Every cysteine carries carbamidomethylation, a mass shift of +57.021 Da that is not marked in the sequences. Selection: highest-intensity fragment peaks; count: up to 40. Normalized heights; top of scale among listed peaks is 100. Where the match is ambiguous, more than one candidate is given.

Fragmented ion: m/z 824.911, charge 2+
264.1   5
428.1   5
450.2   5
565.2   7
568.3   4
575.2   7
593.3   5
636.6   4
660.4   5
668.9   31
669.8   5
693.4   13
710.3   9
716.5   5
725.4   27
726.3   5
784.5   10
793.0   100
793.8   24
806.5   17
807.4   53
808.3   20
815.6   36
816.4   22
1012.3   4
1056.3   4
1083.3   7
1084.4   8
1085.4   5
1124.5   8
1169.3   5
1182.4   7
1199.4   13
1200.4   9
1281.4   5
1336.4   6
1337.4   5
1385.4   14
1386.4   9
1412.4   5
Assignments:
mz,ion
264.1,y2
593.3,y5
1084.4,y9
1199.4,y10
1336.4,y11
668.9,y11^2
725.4,y12^2
450.2,b4
565.2,b5
1056.3,b9
1169.3,b10
1385.4,b12
693.4,b12^2
575.2,y5-H2O
1182.4,y10-NH3
815.6,precursor-H2O^2
1085.4,y9 isotope
1200.4,y10 isotope
1337.4,y11 isotope
1386.4,b12 isotope
Ranked matches:
- AQLHDTNM[+15.9949]ELTDLK[+4.0251], confident, 99%
PTMs: oxidation on M8 and a SILAC label on K14
Molecular formula: C68H109[2H]4N19O26S
Monoisotopic mass: 1647.8076 Da
Explained intensity: 41%
Cleavages seen: 7 of 13
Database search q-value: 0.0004
Source protein: Protein phosphatase 1 regulatory subunit 12A (PPP1R12A, O14974)
Location: 948-961
Protein's organism: Homo sapiens
Measured neutral mass: 1647.807 Da
Order not shown by the fragments: A1-Q2, T6-E9, T11-D12, L13-K14

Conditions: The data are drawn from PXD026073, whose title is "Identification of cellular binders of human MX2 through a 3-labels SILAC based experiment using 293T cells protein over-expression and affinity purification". Origin (species): Homo sapiens. Conditions of this sample: strain: 293T; material: cell lysate; extract: streptavidin affinity purification. Proteins were proteolysed with trypsin. The peptides were measured on LTQ Orbitrap Velos. The fragment scans are low resolution (about ±0.5 m/z).